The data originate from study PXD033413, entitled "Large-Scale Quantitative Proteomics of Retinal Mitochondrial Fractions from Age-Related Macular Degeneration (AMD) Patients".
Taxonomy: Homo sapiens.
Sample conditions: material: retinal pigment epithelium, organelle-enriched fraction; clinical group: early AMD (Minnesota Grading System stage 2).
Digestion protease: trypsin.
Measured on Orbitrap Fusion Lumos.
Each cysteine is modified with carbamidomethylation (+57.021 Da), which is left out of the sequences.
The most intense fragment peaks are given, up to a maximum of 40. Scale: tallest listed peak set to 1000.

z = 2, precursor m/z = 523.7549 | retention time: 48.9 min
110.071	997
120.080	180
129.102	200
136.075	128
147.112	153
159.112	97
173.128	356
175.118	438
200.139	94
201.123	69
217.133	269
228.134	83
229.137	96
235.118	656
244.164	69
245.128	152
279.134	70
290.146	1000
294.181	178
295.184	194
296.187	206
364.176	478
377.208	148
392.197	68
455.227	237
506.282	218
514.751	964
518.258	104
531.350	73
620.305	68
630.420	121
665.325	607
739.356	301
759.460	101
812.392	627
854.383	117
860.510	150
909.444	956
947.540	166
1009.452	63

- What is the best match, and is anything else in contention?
  HPFFLDDR, 0.99

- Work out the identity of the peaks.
  175.118 -> y1+; 290.146 -> y2+; 518.258 -> y4+; 665.325 -> y5+; 812.392 -> y6+; 909.444 -> y7+; 455.227 -> y7++; 235.118 -> b2+; 364.176 -> b3-H2O+; 739.356 -> b6-H2O+; 854.383 -> b7-H2O+; 514.751 -> parent-H2O++; 217.133 -> int(PF-CO); 245.128 -> int(PF); 392.197 -> int(PFF); 620.305 -> int(PFFLD); 110.071 -> H immonium; 120.080 -> F immonium